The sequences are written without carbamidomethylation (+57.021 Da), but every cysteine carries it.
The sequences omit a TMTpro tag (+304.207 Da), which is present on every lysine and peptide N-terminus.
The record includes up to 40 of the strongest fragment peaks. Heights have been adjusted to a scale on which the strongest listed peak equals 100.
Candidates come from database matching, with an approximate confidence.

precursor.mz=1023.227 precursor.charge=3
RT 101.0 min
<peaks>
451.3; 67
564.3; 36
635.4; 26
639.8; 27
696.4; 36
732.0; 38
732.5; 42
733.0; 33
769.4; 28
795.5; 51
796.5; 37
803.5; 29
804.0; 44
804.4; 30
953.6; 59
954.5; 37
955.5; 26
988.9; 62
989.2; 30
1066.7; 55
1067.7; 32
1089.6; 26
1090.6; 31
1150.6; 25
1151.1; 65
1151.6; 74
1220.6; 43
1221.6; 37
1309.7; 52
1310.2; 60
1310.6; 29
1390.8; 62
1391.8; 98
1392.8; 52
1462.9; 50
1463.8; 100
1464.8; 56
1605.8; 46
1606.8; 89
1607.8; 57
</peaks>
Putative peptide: EGTGVDLLMGIGGTPEGIISACAIK
Confidence: highly likely, 90%
Competing matches: none in contention
Modifications: only the fixed ones | Elemental formula: C121[13C]14H229N29[15N]4O42S2 | Calculated mass: 3066.6590 Da | Share of listed intensity explained: 41% | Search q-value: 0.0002 | From protein: Fructose-1,6-bisphosphatase (KY5_5173c, A0A291QEP9) | Position in protein: 215-239 | Organism: Streptomyces formicae | Observed mass: 3066.659 Da | Residues the ladder does not order: E1-L8, G12-T14, P15-I18, S20-A21, A23-I24
Identified fragments:
451.3: y1+
635.4: y3+
795.5: y4+
953.6: y6+
1066.7: y7+
1462.9: y11+
732.0: y11++
1089.6: b8+
1220.6: b9+
639.8: b10++
1390.8: b11+
1605.8: b14+
803.5: b14++
1309.7: b24++
564.3: y2+ or a3+
954.5: y6+ isotope
1067.7: y7+ isotope
1221.6: b9+ isotope

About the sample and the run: This sample is of Streptomyces formicae origin. Sample details: material: whole-cell biomass; medium: SFM agar; time: 5 days growth. The peptides come from proteins digested with trypsin. Fragmentation: CID; instrument: Orbitrap Eclipse. MS2 resolution: low (0.5 m/z tolerance).